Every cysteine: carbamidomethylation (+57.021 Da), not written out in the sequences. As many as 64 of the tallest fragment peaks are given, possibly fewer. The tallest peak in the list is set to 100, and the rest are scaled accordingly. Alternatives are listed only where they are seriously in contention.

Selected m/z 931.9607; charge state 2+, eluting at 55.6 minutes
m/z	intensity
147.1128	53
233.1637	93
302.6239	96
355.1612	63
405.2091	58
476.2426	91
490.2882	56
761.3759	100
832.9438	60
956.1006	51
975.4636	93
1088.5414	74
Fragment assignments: y1 147.1128, y4 405.2091, y5 476.2426, y8 761.3759, y10 975.4636, y11 1088.5414, a2 233.1637
Peptide call: FIEGAQEIDVDAVASNGK (confidence 90%)
Elemental formula: C80H127N21O30 | Theoretical neutral mass: 1861.9058 Da | Mass error: +0.6 ppm | From protein: Carbamoyl phosphate synthase arginine-specific large chain, mitochondrial (ASPBRDRAFT_126460, A0A1L9UJQ2) | Residues: 837-854 | Taxon: Aspergillus brasiliensis | Precursor neutral mass: 1861.907 Da

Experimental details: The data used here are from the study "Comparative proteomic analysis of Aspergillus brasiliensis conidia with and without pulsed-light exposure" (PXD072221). The biological material was derived from Aspergillus brasiliensis CBS 101740. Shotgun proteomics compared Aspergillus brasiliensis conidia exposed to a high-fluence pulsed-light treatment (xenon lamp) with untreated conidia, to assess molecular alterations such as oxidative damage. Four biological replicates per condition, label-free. Recorded for this sample: strain: CBS 101740; material: conidia; treatment: pulsed light; dose: 1.24 J/cm2. The proteins underwent trypsin digestion. Measurements were performed with Q Exactive HF as the instrument.